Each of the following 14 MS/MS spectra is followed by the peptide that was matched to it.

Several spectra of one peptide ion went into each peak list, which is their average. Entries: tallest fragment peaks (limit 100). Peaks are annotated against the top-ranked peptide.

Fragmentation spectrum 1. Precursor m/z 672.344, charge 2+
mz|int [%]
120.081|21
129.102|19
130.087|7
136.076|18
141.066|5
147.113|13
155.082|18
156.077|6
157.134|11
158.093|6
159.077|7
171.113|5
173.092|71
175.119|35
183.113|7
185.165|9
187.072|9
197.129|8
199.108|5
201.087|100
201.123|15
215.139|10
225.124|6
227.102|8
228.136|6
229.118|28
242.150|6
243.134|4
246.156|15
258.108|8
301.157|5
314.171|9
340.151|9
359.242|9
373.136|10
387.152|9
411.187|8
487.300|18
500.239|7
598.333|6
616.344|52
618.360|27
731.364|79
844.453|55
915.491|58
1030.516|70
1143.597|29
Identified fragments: y1-NH3 158.093; int(DA-CO) 159.077; a2 173.092; y1 175.119; int(DA) 187.072; b2 201.087; int(LD-CO) 201.123; int(EL-CO) 215.139; int(EL-H2O) 225.124; int(LD) 229.118; int(QI) 242.150; int(EL) 243.134; y2 246.156; int(EQ) 258.108; b3 314.171; y3 359.242; int(DEQ) 373.136; b4-H2O 411.187; y4 487.300; b5 500.239; y5-H2O 598.333; y5 616.344; y6 731.364; y7 844.453; y8 915.491; y9 1030.516; y10 1143.597
Leading candidate: AELDALDEQIAR
ID confidence: high

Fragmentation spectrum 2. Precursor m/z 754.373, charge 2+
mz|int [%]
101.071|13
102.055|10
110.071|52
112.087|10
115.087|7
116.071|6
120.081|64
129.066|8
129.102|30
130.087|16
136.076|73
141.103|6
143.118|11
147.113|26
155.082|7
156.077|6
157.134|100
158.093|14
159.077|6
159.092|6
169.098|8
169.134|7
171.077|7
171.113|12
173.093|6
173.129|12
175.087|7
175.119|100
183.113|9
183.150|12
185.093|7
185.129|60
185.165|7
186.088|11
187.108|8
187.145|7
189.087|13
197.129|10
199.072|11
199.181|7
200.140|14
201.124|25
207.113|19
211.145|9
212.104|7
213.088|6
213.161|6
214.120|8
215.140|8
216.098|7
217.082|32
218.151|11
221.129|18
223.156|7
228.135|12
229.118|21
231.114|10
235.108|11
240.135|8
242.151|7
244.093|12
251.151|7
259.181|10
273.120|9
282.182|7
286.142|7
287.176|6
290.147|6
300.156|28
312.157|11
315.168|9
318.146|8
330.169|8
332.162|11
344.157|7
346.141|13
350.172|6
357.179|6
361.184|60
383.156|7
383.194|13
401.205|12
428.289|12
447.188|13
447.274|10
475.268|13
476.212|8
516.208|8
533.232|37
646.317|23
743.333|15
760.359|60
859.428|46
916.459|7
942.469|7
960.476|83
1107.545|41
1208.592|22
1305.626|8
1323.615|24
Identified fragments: imm. R-NH3 112.087; imm. F 120.081; int(LG-CO) 143.118; a2 157.134; y1-NH3 158.093; int(LG) 171.113; int(TV-CO) 173.129; y1 175.119; int(TV-H2O) 183.113; b2 185.129; int(DT-CO) 189.087; int(DT-H2O) 199.072; int(NL-CO) 200.140; int(TV) 201.124; int(VN) 214.120; int(DT) 217.082; int(NL) 228.135; int(LD) 229.118; int(GDA) 244.093; y2-NH3 273.120; int(LGD) 286.142; y2 290.147; b3 300.156; int(LDT-H2O) 312.157; int(TVN) 315.168; int(LDT) 330.169; int(TFT-H2O) 332.162; y3-NH3 344.157; int(TFT) 350.172; int(LGDA) 357.179; y3 361.184; b4-H2O 383.194; b4 401.205; y4 476.212; y5-NH3 516.208; y5 533.232; y6 646.317; y7-NH3 743.333; y7 760.359; y8 859.428; y9-H2O 942.469; y9 960.476; y10 1107.545; y11 1208.592; y12 1323.615
Leading candidate: ALDTFTVNLGDADR
ID confidence: high

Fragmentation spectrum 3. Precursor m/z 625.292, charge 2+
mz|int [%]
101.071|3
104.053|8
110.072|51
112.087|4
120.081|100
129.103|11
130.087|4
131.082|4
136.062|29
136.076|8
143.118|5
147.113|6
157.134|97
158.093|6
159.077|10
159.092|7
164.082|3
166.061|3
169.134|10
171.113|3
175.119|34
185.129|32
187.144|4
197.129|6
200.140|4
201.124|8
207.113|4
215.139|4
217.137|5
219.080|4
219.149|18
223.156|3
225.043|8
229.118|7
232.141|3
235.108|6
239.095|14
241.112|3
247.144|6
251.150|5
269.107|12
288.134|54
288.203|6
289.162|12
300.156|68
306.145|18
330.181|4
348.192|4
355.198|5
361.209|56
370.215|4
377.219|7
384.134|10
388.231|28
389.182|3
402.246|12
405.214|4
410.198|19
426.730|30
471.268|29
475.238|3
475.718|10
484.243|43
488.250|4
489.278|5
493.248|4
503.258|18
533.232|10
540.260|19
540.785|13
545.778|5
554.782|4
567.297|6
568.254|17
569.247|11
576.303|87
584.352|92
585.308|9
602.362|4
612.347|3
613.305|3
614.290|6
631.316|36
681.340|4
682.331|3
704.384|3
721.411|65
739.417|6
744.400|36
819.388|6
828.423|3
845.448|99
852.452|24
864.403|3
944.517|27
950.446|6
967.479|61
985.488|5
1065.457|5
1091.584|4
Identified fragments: imm. M 104.053; imm. H 110.072; imm. R-NH3 112.087; a2 157.134; y1-NH3 158.093; y1 175.119; b2 185.129; int(ID-CO) 201.124; int(HI-CO) 223.156; int(ID) 229.118; int(MH-CO) 241.112; int(HI) 251.150; int(MH) 269.107; y2 288.203; b3 300.156; y6-H3PO4 2+ 361.209; int(DMH) 384.134; y3 402.246; y6 2+ 410.198; y7-H3PO4 2+ 426.730; y4-H3PO4 471.268; y7 2+ 475.718; y8-H3PO4 2+ 484.243; y8 2+ 533.232; a5 540.260; y9-H3PO4 2+ 540.785; b5 568.254; y4 569.247; parent-H3PO4 2+ 576.303; y5-H3PO4 584.352; b6 681.340; y5 682.331; y6-H3PO4 721.411; y6 819.388; y7-H3PO4 852.452; b8-H3PO4 864.403; y8-H3PO4 967.479; y8 1065.457
Leading candidate: AIDMHIS(ph)NLR
ID confidence: high

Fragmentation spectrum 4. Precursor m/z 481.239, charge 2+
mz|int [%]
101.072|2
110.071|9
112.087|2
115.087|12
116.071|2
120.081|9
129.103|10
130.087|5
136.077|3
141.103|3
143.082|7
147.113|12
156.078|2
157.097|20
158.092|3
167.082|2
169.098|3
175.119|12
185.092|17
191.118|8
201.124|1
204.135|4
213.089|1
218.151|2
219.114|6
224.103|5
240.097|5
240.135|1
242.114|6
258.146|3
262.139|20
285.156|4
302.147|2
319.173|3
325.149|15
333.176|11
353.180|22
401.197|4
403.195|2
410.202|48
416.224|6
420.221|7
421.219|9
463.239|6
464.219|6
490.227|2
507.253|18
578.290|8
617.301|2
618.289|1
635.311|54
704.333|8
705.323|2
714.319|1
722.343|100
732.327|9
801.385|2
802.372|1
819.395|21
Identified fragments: imm. R-NH3 112.087; a2 115.087; int(AP-CO) 141.103; b2 143.082; int(PS-CO) 157.097; y1-NH3 158.092; int(PS-H2O) 167.082; int(AP) 169.098; y1 175.119; int(PS) 185.092; int(PSG-H2O) 224.103; b3 240.135; int(PSG) 242.114; y3-NH3 302.147; y3 319.173; y9-H2O 2+ 401.197; y4-NH3 403.195; y9 2+ 410.202; y4 420.221; y5-NH3 490.227; y5 507.253; y6 578.290; y7-H2O 617.301; y7-NH3 618.289; y7 635.311; y8-H2O 704.333; y8-NH3 705.323; y8 722.343; y9-H2O 801.385; y9-NH3 802.372; y9 819.395
Leading candidate: AAPSGASTGSR
ID confidence: high

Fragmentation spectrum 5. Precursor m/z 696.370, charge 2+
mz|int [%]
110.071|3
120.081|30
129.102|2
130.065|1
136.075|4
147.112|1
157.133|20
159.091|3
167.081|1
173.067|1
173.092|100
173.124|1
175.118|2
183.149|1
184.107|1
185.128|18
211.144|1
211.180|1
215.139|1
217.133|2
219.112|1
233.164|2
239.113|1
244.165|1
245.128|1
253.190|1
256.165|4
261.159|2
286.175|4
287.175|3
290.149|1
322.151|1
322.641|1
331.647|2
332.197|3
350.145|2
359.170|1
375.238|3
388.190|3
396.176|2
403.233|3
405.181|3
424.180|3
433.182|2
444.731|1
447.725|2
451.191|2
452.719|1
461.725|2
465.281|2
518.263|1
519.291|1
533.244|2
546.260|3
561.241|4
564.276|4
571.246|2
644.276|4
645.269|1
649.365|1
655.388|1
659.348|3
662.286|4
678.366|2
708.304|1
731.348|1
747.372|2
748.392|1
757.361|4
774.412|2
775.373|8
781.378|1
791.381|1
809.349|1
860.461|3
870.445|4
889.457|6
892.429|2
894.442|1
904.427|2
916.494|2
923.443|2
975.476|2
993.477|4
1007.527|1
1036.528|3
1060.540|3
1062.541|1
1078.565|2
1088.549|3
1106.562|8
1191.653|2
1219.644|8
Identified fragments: imm. H 110.071; imm. F 120.081; a2 157.133; y2 173.092; int(LP-CO) 183.149; b2 185.128; int(LP) 211.144; int(TL) 215.139; int(FP-CO) 217.133; int(IF-CO) 233.164; int(HT) 239.113; int(FP) 245.128; int(IF) 261.159; y3 286.175; b3 332.197; int(PDH) 350.145; int(FPN) 359.170; int(PNPD) 424.180; int(PDHT) 451.191; int(HTLL) 465.281; int(PNPDH) 561.241; int(PDHTL) 564.276; int(PNPDHT) 662.286; b8 892.429; b9 993.477; y10 1060.540; a10 1078.565; b10-H2O 1088.549; b10 1106.562; a11 1191.653; b11 1219.644
Leading candidate: AIFPNPDHTLLPG
ID confidence: high

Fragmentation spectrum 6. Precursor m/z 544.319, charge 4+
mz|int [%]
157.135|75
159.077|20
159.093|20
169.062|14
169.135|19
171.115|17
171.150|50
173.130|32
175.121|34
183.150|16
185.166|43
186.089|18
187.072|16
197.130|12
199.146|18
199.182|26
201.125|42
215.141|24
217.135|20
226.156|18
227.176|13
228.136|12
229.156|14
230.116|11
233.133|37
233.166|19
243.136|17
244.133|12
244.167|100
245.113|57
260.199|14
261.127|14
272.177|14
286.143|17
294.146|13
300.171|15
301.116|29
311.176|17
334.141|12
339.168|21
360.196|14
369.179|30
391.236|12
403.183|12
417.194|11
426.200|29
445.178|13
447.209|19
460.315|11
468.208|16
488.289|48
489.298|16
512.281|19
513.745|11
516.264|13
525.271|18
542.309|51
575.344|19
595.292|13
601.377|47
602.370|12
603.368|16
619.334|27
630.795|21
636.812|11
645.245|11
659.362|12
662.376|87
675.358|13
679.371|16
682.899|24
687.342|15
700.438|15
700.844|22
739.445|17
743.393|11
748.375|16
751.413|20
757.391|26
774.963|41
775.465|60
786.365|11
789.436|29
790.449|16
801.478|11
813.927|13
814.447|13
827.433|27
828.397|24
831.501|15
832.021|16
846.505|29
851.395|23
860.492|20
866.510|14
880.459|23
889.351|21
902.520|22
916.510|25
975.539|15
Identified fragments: b2-NH3 169.062; b2 186.089; b3 301.116; y9-NH3 2+ 489.298; y4 512.281; b7-H2O 679.371; y12 2+ 682.899; y13 2+ 739.445; y14 2+ 774.963; b15 2+ 775.465; y15 2+ 831.501; b16 2+ 832.021; y8 866.510
Leading candidate: ANDIVIALLQEKGALLHVEK
ID confidence: fairly high

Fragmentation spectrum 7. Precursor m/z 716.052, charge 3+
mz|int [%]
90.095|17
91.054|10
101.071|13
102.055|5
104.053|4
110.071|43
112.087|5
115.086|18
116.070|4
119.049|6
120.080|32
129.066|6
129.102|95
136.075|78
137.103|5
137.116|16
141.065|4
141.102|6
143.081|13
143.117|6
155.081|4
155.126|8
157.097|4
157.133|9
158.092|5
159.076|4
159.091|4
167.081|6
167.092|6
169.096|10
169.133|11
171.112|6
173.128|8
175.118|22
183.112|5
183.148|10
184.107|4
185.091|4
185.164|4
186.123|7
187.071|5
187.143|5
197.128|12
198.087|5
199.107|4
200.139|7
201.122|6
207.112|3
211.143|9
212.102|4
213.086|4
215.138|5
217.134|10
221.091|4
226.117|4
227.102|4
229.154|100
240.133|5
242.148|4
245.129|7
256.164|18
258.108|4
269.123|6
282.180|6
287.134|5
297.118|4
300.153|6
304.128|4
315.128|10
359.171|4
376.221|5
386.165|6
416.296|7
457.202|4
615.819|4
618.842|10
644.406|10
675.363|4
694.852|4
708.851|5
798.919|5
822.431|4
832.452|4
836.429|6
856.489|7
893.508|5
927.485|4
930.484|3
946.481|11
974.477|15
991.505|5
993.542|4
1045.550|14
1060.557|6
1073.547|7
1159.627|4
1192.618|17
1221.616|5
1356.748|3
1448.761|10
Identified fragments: imm. H 110.071; imm. R-NH3 112.087; a2 115.086; imm. F 120.080; b2 143.081; y2-H2O 211.143; y2 229.154; b3 256.164; int(IAD) 300.153; int(ADGA) 315.128; y3 376.221; b17 2+ 836.429; y13 1448.761
Leading candidate: AAIADGAKPSDLNRPGHVFPL
ID confidence: fairly high

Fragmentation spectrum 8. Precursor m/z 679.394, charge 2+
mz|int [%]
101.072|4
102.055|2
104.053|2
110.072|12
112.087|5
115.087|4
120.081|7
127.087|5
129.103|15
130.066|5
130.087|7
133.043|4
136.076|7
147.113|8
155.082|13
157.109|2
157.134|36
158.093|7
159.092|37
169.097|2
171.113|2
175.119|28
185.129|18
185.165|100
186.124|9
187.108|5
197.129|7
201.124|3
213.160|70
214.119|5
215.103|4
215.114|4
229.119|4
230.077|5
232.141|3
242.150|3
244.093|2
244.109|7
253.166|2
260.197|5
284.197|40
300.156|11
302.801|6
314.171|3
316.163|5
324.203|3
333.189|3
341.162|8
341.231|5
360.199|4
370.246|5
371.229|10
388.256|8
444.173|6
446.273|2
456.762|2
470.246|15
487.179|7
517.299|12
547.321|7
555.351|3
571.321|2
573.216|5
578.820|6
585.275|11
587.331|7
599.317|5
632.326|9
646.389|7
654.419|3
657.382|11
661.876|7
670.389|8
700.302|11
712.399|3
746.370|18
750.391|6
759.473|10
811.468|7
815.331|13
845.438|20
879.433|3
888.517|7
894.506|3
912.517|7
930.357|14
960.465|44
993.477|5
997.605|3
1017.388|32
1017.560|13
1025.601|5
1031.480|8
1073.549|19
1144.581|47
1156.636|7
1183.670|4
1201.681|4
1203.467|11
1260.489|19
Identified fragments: imm. E 102.055; imm. R-NH3 112.087; y1-H2O 157.109; a2 157.134; y1-NH3 158.093; y1 175.119; b2 185.129; y2-NH3 215.114; y2 232.141; y3-NH3 316.163; b3-NH3 324.203; y3 333.189; b3 341.231; y4 446.273; b8 2+ 456.762; y5 547.321; a5 571.321; y10-NH3 2+ 578.820; y10 2+ 587.331; b5 599.317; y6 646.389; parent-H2O 2+ 670.389; b6 712.399; y7 759.473; b7 811.468; y8 888.517; b8-H2O 894.506; b8 912.517; a9 997.605; y9 1017.560; b9 1025.601; y10-NH3 1156.636; b11 1183.670
Leading candidate: ALREELVTLTGR
ID confidence: high

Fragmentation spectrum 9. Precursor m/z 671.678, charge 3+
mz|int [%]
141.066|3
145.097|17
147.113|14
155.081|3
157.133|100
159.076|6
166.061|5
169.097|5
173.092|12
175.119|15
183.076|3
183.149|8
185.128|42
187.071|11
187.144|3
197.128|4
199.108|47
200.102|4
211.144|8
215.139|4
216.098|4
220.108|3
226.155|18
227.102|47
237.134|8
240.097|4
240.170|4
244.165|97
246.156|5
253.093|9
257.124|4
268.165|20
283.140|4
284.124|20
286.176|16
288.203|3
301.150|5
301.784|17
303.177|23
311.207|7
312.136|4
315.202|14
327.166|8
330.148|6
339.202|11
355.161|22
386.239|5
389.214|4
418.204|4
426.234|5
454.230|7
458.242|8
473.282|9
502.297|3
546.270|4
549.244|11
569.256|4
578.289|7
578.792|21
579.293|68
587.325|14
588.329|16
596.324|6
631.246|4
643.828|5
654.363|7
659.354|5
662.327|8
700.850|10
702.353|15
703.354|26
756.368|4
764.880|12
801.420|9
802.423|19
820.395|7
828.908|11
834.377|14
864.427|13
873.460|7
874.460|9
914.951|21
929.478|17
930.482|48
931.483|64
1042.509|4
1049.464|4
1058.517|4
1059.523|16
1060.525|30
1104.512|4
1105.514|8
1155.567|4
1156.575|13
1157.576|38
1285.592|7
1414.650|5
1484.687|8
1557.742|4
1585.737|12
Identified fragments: y1 147.113; a2 157.133; b2 185.128; y2-H2O 226.155; y2 244.165; b3-H2O 268.165; int(TAQ-H2O) 283.140; b3 286.176; int(TAQ) 301.150; y3 315.202; b4-H2O 339.202; y4 386.239; y5 546.270; y12 2+ 643.828; y6 659.354; y13 2+ 700.850; y14-NH3 2+ 756.368; y14 2+ 764.880; y15-NH3 2+ 820.395; y15 2+ 828.908; y16 2+ 864.427; y17 2+ 914.951
Leading candidate: ALTAQQNGADRVELC(cam)AAPK
ID confidence: high

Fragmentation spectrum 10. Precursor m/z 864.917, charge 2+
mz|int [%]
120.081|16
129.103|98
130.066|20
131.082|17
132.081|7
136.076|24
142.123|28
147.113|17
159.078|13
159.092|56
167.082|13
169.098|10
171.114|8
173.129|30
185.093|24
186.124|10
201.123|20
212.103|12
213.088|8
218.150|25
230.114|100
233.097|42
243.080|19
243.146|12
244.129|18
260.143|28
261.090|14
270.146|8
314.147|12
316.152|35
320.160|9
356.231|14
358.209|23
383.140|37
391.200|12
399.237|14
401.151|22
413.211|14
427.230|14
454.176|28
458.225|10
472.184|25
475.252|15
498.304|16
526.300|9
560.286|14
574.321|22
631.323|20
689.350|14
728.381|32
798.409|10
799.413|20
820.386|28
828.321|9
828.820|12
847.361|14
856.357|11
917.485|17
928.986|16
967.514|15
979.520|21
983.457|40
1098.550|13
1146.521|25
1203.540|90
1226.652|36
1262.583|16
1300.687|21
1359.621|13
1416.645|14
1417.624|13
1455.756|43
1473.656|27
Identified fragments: y1-H2O 129.103; imm. Y 136.076; y1 147.113; y2-NH3 201.123; y2 218.150; int(VGY) 320.160; a6 399.237; b6 427.230; y4-NH3 458.225; y4 475.252; a7 498.304; b7 526.300; y5 574.321; y6 689.350; b9-H2O 728.381; y7 820.386; y8 983.457; y9 1146.521; y10 1203.540; y12 1359.621; y13 1416.645; y13 M+1 1417.624; y14 1473.656
Leading candidate: AALGGGVGYYMDVQEAK
ID confidence: high

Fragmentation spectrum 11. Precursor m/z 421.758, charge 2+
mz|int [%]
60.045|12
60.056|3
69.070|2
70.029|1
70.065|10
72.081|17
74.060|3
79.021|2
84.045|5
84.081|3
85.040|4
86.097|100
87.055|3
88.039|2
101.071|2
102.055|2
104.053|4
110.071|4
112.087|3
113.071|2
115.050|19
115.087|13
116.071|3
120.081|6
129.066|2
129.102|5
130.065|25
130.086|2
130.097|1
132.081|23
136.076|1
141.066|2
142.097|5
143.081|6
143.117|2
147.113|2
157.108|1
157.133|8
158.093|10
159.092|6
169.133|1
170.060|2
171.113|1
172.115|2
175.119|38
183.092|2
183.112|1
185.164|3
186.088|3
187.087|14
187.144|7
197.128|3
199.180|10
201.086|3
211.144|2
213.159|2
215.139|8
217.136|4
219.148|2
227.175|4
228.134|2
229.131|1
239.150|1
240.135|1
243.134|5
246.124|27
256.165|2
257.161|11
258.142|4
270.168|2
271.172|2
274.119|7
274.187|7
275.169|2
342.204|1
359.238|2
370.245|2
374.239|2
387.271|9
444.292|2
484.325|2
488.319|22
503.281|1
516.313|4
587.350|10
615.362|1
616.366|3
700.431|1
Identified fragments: imm. V 72.081; imm. E-H2O 84.045; imm. L/I 86.097; imm. E 102.055; imm. R-NH3 112.087; a2 115.087; b2 143.081; y1-H2O 157.108; y1-NH3 158.093; y1 175.119; int(LV-CO) 185.164; int(AE) 201.086; int(LV) 213.159; int(EL-CO) 215.139; int(EL) 243.134; b3 256.165; y2-NH3 257.161; y2 274.187; y6-NH3 2+ 342.204; y3-NH3 370.245; y3 387.271; y4 516.313; y5 587.350; y6 700.431
Leading candidate: AAIAELVR
ID confidence: high

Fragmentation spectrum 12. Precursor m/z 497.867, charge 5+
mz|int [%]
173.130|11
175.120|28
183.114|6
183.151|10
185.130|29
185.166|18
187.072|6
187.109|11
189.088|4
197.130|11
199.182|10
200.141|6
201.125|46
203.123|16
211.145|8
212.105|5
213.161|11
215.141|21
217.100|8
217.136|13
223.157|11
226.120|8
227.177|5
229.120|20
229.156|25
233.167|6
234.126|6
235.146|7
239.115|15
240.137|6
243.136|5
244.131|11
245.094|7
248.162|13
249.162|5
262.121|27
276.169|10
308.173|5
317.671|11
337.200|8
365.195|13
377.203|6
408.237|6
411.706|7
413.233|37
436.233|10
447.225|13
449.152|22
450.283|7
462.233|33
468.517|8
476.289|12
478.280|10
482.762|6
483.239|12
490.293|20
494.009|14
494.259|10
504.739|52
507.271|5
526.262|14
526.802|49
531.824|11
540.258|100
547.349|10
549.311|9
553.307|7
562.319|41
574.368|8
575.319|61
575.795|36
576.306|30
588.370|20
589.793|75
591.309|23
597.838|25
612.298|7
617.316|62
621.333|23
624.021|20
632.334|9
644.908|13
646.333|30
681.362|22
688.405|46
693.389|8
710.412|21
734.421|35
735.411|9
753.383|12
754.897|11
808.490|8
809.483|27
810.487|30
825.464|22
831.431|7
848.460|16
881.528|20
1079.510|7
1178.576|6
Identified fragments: y1 175.120; b2 187.072; int(GLH) 308.173; int(GGLH) 365.195; y7 2+ 413.233; b7 2+ 447.225; y4 462.233; b8 2+ 504.739; y10 2+ 526.802; b9 2+ 540.258; y11 2+ 562.319; y5 575.319; b10 2+ 589.793; y12 2+ 597.838; b11 2+ 646.333; y6 688.405; y7 825.464; b9 1079.510; b10 1178.576
Leading candidate: ADWQVRHDAVLAAGGLHIIGTER
ID confidence: high

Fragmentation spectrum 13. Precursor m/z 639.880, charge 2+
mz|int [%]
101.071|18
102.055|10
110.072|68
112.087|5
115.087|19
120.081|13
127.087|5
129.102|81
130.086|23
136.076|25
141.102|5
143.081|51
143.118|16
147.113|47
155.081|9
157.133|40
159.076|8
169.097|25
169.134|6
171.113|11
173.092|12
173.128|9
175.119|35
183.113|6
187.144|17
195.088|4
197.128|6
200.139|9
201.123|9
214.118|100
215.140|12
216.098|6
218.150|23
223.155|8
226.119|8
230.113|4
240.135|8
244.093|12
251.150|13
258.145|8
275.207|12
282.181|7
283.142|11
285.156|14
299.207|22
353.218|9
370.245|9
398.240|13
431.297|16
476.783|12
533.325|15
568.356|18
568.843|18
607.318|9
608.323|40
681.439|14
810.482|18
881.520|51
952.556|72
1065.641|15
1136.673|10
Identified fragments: imm. E 102.055; imm. H 110.072; a2 115.087; y1-H2O 129.102; y1-NH3 130.086; b2 143.081; y1 147.113; int(HG) 195.088; b3 214.118; int(IH-CO) 223.155; int(IH) 251.150; y2 275.207; a5 370.245; b5 398.240; y4 431.297; y9 2+ 476.783; y10 2+ 533.325; y5 568.356; y11 2+ 568.843; y6 681.439; y7 810.482; y8 881.520; y9 952.556; y10 1065.641; y11 1136.673
Leading candidate: AAALAAEIHGVKK
ID confidence: high

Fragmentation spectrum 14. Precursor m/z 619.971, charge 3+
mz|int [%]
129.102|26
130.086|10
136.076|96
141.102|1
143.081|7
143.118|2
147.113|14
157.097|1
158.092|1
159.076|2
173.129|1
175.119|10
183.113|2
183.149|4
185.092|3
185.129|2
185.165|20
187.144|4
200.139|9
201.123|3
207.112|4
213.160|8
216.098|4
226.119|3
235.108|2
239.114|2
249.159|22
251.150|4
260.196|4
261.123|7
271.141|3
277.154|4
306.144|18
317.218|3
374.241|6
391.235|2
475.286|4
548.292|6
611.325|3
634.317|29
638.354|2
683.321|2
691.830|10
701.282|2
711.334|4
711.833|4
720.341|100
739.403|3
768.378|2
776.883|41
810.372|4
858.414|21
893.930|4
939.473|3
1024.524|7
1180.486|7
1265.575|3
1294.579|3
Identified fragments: y1-H2O 129.102; y1-NH3 130.086; imm. Y 136.076; b2 143.081; y1 147.113; int(TG) 159.076; int(AY-CO) 207.112; int(TGG) 216.098; int(AY) 235.108; int(YI-CO) 249.159; y2 260.196; int(YI) 277.154; b3 306.144; y3 317.218; y4 374.241; y5 475.286; y10 2+ 548.292; y12 2+ 634.317; y6 638.354; y13 2+ 691.830; y14-H2O 2+ 711.334; y14-NH3 2+ 711.833; y14 2+ 720.341; y7 739.403; y15 2+ 776.883; y16 2+ 858.414; y17 2+ 893.930; y9 939.473
Leading candidate: AAYIGN(deam)GDRAETYTGGLK
ID confidence: high

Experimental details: In terms of species, the sample is from Escherichia coli. The fragments were produced by HCD.